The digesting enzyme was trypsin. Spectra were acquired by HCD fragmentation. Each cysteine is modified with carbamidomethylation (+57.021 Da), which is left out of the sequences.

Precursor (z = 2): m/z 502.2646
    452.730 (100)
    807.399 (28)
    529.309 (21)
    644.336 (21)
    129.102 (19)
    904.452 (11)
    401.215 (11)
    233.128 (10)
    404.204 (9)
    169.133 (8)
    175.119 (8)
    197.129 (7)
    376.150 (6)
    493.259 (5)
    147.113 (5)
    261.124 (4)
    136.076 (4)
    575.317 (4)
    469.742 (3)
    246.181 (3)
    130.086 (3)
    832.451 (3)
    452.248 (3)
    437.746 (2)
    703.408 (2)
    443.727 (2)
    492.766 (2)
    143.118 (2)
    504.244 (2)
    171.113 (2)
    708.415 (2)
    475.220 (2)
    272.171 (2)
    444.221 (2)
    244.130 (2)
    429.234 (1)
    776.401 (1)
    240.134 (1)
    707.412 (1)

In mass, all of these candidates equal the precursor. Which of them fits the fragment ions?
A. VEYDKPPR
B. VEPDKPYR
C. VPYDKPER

(C)
The matched b and y ions number 4 for A, 3 for B and 10 for C.

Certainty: 99%
Assignments: 452.730 [y7++], 807.399 [y6], 529.309 [y4], 644.336 [y5], 904.452 [y7], 401.215 [y3], 233.128 [int(PY-CO)], 404.204 [y6++], 169.133 [a2], 175.119 [y1], 197.129 [b2], 376.150 [int(PYD)], 493.259 [parent-H2O++], 261.124 [int(PY)], 136.076 [Y immonium], 443.727 [y7-H2O++], 504.244 [int(PYDK)], 475.220 [b4], 444.221 [y7-NH3++], 244.130 [int(DK)]